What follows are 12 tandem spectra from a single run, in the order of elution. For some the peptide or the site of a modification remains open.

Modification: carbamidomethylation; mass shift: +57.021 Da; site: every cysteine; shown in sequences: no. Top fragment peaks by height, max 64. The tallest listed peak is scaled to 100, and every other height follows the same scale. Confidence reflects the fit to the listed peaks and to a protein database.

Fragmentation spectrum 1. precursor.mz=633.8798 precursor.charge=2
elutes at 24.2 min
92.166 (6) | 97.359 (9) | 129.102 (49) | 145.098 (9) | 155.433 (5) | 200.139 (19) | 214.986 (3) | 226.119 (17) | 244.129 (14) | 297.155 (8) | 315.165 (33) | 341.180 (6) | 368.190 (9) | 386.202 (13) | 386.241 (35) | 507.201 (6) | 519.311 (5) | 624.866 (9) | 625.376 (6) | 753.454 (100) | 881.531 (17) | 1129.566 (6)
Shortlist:
- TAAAAKPAAKPAAK 60%
- ATAAAKPAAKPAAK 30%
Another sequence also explains some of the peaks.
Interpreted peaks for the leading candidate: 386.241 [y4], 753.454 [y8], 244.129 [b3 +TAA], 315.165 [b4 +A], 386.202 [b5 +A], 881.531 [b10], 129.102 [y1-H2O], 200.139 [y2-H2O], 226.119 [b3-H2O], 297.155 [b4-H2O], 368.190 [b5-H2O], 145.098 [a2], 624.866 [parent-H2O 2+], 625.376 [parent-NH3 2+]

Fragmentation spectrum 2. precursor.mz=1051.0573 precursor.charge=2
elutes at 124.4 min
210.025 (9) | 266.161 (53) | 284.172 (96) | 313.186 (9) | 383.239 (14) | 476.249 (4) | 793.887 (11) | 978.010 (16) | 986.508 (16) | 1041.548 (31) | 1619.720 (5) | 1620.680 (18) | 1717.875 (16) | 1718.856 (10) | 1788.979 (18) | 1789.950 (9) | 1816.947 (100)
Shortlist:
- ALQYVVDNDRESLTLVHK at M+1 40%
- ALQYVVDNDRESLTIVHK at M+1 15%
Mass alone cannot separate the I and L versions.
Interpreted peaks for the leading candidate: 284.172 [y2 +HK], 383.239 [y3 +V], 313.186 [b3 +ALQ], 476.249 [b4 +Y], 1717.875 [b15], 1816.947 [b16 +V], 266.161 [y2-H2O], 793.887 [b14-H2O 2+], 1041.548 [parent-H2O 2+]

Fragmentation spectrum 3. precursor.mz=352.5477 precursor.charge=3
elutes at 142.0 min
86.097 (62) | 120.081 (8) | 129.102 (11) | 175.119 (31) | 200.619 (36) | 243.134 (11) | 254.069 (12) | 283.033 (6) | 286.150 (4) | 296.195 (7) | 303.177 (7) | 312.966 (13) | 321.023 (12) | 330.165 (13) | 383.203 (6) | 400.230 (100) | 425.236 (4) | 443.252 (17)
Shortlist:
- LSLELVPQR at M+1 99%
Bond coverage: 4 of 8 | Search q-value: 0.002 | Taxon: Pseudomonas putida | Residues the ladder does not order: L1-E4, L5-V6
Interpreted peaks: 175.119 [y1 +R], 303.177 [y2 +Q], 400.230 [y3 +P], 200.619 [y3 2+], 443.252 [b4], 286.150 [y2-NH3], 383.203 [y3-NH3], 296.195 [b3-H2O], 425.236 [b4-H2O], 243.134 [int LE], 330.165 [int SLE], 86.097 [Imm-L/I]

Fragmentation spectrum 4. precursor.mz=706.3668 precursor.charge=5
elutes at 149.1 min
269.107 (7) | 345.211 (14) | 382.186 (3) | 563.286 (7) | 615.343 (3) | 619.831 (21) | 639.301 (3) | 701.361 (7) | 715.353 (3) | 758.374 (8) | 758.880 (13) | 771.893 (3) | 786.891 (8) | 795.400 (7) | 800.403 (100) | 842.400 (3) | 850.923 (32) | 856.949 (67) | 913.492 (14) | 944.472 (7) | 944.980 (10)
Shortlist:
- GKLFVEHGQEIYNGQIIGLNSRDNDLGVNPTK at M+2 45%
- GKLFIEHGQDIYNGQIIGLNSRDNDLGVNPTK at M+2 40%
Another sequence also explains some of the peaks.
Interpreted peaks for the leading candidate: 345.211 [y3 +PTK], 615.343 [y6 +GVN], 715.353 [y13 2+], 771.893 [y14 2+ +L], 800.403 [y15 2+ +G], 856.949 [y16 2+ +I], 913.492 [y17 2+ +I], 563.286 [b10 2+], 619.831 [b11 2+ +I], 701.361 [b12 2+ +Y], 758.374 [b13 2+ +N], 786.891 [b14 2+ +G], 850.923 [b15 2+ +Q], 842.400 [b15-NH3 2+], 758.880 [b13 2+ isotope]

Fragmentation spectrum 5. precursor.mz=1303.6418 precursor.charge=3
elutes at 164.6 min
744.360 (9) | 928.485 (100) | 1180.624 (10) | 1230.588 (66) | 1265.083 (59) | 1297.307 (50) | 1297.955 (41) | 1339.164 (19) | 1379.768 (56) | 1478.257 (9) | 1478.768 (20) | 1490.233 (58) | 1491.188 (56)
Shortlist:
- KYSDHIALPIQLPKEQAATEGEEQPAEEWETVNR at M+2 55%
Interpreted peaks: 1230.588 [y10], 1490.233 [y26 2+], 744.360 [b6], 928.485 [b8 +AL], 1379.768 [b12], 1339.164 [b24 2+], 1297.307 [parent-NH3 3+]

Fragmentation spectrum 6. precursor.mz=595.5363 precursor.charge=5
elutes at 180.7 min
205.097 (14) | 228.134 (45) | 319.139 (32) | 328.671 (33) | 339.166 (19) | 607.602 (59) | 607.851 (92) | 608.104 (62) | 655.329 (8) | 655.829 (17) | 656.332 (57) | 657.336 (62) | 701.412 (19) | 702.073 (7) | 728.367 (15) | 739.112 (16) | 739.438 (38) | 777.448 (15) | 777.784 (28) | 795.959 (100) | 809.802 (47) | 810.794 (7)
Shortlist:
- GFNLNPDLGVNLKPMLRPVLKPATPDR at M+1 85%
Bond coverage: 8 of 26 | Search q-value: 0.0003 | Taxon: Pseudomonas putida | Residues the ladder does not order: G1-F2, L4-N5, G9-K13, P14-K21, P22-R27
Interpreted peaks: 656.332 [y6], 328.671 [y6 2+], 795.959 [y14 2+], 701.412 [y19 3+], 739.112 [y20 3+ +L], 777.448 [y21 3+ +D], 809.802 [y22 3+ +P], 205.097 [b2 +GF], 319.139 [b3 +N], 228.134 [int NL], 657.336 [y6 isotope], 777.784 [y21 3+ isotope]

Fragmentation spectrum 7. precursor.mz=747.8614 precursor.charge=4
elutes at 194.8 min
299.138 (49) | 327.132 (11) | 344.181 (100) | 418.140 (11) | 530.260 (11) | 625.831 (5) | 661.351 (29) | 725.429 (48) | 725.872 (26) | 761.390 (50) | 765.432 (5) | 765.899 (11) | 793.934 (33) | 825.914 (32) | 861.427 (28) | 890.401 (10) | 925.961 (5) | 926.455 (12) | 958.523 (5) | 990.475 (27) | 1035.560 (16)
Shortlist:
- CEQILTYVEEAEAEASDAHARPAGQLK at M+2 90%
Bond coverage: 9 of 26 | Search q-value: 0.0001 | Taxon: Pseudomonas putida | Residues the ladder does not order: C1-Q3, I4-V8, S16-K27
Interpreted peaks: 625.831 [y12 2+], 661.351 [y13 2+ +A], 725.872 [y14 2+ +E], 761.390 [y15 2+ +A], 825.914 [y16 2+ +E], 861.427 [y17 2+ +A], 925.961 [y18 2+ +E], 990.475 [y19 2+ +E], 418.140 [b3 +CEQ], 890.401 [b7-H2O], 926.455 [y18 2+ isotope]

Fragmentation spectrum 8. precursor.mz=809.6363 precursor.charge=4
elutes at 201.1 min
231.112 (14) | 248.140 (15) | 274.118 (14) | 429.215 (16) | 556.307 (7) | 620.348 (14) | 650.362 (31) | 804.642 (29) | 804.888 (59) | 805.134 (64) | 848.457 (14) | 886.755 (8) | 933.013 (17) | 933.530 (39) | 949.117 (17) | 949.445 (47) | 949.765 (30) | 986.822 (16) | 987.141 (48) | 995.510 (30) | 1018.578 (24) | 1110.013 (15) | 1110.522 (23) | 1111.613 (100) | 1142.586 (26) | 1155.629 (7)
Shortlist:
- QFLGMLGMHGSYTANMAMHHADVIFAVGAR at M+2 25%
- QFLGMLGMHGSYTAN(deam)MAMHHADVIFAVGAR at M+1 20%
- QFLGMLGMHGSFTANM(ox)AMHHADVIFAVGAR at M+2 10%
Interpreted peaks for the leading candidate: 620.348 [y6], 1018.578 [y10], 1155.629 [y11 +H], 1110.013 [y21 2+], 949.117 [y27 3+], 986.822 [y28 3+ +L], 429.215 [b4-NH3], 248.140 [a2], 804.642 [parent-H2O 4+], 804.888 [parent-NH3 4+], 805.134 [parent-NH3 4+ isotope], 949.445 [y27 3+ isotope], 1110.522 [y21 2+ isotope]

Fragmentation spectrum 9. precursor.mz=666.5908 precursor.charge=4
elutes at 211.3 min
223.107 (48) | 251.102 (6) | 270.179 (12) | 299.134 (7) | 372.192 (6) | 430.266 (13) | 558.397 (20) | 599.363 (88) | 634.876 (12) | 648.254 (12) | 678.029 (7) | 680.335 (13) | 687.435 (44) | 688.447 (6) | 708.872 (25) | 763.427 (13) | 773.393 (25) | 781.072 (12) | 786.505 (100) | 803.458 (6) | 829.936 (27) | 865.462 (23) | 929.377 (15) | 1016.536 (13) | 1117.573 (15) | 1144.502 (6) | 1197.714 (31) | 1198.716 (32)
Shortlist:
- ASYSMEFSKYAEAPSNIVEALVKK at M+1 90%
Bond coverage: 6 of 23 | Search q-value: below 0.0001 | Taxon: Pseudomonas putida | Residues the ladder does not order: A1-Y3, S4-E12, P14-I17, A20-K24
Interpreted peaks: 558.397 [y5], 687.435 [y6 +E], 786.505 [y7 +V], 1197.714 [y11], 599.363 [y11 2+], 634.876 [y12 2+ +A], 781.072 [y21 3+], 223.107 [int SY-CO], 251.102 [int SY], 299.134 [int PSN], 1198.716 [y11 isotope]

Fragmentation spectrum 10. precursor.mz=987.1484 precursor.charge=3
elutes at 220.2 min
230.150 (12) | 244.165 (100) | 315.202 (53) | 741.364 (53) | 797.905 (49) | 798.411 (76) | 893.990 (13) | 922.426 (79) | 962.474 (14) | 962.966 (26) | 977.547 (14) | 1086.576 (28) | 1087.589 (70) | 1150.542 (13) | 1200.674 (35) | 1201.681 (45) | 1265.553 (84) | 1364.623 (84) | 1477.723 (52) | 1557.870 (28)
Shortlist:
- MVGREPKPGDSPMVIVDDIGEGLDFER at M+1 60%
Interpreted peaks: 922.426 [y8], 1150.542 [y10 +DI], 1265.553 [y11 +D], 1364.623 [y12 +V], 1477.723 [y13 +I], 741.364 [b14 2+], 797.905 [b15 2+ +I], 962.474 [b18 2+ +VDD], 798.411 [b15 2+ isotope]

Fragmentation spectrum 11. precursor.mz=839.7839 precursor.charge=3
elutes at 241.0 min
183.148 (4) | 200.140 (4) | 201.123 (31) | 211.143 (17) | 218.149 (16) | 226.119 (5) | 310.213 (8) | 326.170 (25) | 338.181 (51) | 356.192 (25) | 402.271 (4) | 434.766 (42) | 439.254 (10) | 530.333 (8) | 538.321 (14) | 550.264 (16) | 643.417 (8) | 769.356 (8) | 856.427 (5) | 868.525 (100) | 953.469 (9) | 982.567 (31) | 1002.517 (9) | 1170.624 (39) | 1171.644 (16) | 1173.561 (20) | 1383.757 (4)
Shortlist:
- DLPLVSACIFGGVGM(ox)NPQIQAIAK at M+2 90%
Bond coverage: 10 of 23 | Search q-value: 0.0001 | Taxon: Pseudomonas putida | Residues the ladder does not order: D1-P3, S6-C8, I9-M15, P17-Q18, A21-I22, A23-K24
Interpreted peaks: 218.149 [y2 +AK], 402.271 [y4 +AI], 530.333 [y5 +Q], 643.417 [y6 +I], 868.525 [y8 +PQ], 434.766 [y8 2+], 982.567 [y9 +N], 326.170 [b3 +DLP], 439.254 [b4 +L], 538.321 [b5 +V], 856.427 [b8 +SAC], 200.140 [y2-H2O], 201.123 [a2], 183.148 [int LP-CO], 211.143 [int LP], 226.119 [int PQ], 310.213 [int PLV]

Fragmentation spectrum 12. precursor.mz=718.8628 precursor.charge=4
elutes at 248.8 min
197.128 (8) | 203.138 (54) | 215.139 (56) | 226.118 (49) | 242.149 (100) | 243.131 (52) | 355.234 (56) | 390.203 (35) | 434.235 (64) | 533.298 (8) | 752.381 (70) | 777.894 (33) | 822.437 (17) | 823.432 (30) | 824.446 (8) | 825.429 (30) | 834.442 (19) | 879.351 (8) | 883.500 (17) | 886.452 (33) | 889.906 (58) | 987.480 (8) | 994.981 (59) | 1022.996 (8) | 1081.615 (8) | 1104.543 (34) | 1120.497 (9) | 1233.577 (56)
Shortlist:
- ELWNKLVPLWDDRTFYDFVATSR at M+1 55%
- ELWN(deam)KLVPLWDDRTFYDFVATSR 5%
Either deamidation, or the instrument picked a heavier isotope.
Interpreted peaks for the leading candidate: 434.235 [y4], 533.298 [y5 +V], 889.906 [y14 2+], 994.981 [y16 2+ +PL], 243.131 [b2 +EL], 883.500 [b7], 824.446 [b13-H2O 2+], 215.139 [a2]

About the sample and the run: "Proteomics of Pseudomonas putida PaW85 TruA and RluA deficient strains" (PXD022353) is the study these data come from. The specimen is from Pseudomonas putida KT2440. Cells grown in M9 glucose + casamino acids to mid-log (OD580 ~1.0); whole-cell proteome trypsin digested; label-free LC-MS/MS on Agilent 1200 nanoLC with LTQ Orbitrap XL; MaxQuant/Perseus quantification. The sample: strain: PaW85 (KT2440 isogenic); material: whole cells; genotype: rluA deletion; medium: M9 glucose + casamino acids; time: mid-log phase. Enzyme used for proteolysis: trypsin. Instrument of acquisition: LTQ Orbitrap XL.